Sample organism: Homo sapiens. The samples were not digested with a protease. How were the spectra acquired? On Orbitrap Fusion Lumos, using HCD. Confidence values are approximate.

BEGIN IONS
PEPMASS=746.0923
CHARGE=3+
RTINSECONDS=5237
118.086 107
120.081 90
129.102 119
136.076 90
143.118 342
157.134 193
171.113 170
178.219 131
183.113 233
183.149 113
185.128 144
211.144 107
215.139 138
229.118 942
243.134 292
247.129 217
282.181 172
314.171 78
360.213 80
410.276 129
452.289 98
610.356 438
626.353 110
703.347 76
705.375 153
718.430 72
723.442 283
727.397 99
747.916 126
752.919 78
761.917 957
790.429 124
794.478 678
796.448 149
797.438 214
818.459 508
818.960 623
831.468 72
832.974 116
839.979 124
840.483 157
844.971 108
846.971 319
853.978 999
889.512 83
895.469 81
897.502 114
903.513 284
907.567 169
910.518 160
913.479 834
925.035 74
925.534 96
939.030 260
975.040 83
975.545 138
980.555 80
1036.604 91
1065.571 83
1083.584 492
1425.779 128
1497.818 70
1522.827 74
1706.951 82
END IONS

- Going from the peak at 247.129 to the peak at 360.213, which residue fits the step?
  With a residue mass of 113.084, leucine or isoleucine (L/I) matches the gap of 113.084.

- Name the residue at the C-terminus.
  Valine, symbol V.

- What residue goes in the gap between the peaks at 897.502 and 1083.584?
  The interval measures 186.082 and matches tryptophan (W), residue mass 186.079.

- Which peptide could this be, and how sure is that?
  AVPLAKTDTWPKDVGILALEV
Assignment confidence: confident

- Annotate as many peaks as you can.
  y_1 (118.09), a_2 (143.12), b_2 (171.11), y_2-H2O (229.12), y_2 (247.13), b_6-NH3^2 (282.18), int(ALE) (314.17), y_3 (360.21), int(PLAK) (410.28), b_5 (452.29), int(PKDVGI) (610.36), int(PLAKTD) (626.35), b_14-H2O^2 (752.92), b_14^2 (761.92), b_15^2 (790.43), b_16^2 (846.97), b_9 (897.50), b_17^2 (903.51), y_9-H2O (910.52), b_18^2 (939.03), b_10-H2O (1065.57), b_10 (1083.58), b_14 (1522.83)